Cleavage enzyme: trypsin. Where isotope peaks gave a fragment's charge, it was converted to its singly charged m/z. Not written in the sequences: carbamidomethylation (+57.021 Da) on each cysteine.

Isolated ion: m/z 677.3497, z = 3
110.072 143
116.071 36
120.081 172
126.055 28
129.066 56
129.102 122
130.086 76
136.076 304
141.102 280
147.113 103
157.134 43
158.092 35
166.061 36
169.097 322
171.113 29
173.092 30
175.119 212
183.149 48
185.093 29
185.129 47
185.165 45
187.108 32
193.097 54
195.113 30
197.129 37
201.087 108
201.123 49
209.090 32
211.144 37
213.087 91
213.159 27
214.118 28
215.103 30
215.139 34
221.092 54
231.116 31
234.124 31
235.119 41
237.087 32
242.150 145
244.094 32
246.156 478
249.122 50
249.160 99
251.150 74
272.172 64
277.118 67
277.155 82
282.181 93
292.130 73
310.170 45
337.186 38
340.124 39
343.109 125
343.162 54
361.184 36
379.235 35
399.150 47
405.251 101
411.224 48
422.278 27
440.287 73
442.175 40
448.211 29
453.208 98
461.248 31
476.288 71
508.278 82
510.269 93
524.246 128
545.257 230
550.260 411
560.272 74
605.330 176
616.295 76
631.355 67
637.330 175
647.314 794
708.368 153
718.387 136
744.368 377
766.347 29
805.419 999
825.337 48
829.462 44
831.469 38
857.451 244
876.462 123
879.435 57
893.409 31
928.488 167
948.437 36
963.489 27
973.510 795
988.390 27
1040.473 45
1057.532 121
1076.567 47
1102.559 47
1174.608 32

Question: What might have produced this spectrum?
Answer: IHSDPPPLAEPAPAIYDAR
Estimated probability: 99%

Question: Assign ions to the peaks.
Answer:
175.12: y1
246.16: y2
361.18: y3
524.25: y4
637.33: y5
708.37: y6
805.42: y7
876.46: y8
973.51: y9
1102.56: y10
251.15: b2
453.21: b4
550.26: b5
647.31: b6
744.37: b7
857.45: b8
928.49: b9
1057.53: b10
158.09: y1-17
829.46: a8
141.10: int PA-28
157.13: int LA-28
169.10: int PA
173.09: int AE-28
183.15: int PL-28
185.09: int DP-28
185.13: int LA
195.11: int PP
201.09: int AE
211.14: int PL
213.09: int DP
249.16: int IY-28
277.16: int IY
282.18: int PLA
337.19: int PAPA
340.12: int HSD
379.24: int PPLA
405.25: int PPPL
411.22: int PLAE
476.29: int PPPLA
508.28: int PPLAE
560.27: int PAIYD
605.33: int PPPLAE
110.07: immonium H
136.08: immonium Y

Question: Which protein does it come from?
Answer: LOW QUALITY PROTEIN: ral GTPase-activating protein subunit beta (LOC118274358, A0A9R0F647, Spodoptera frugiperda), residues 1145 to 1163.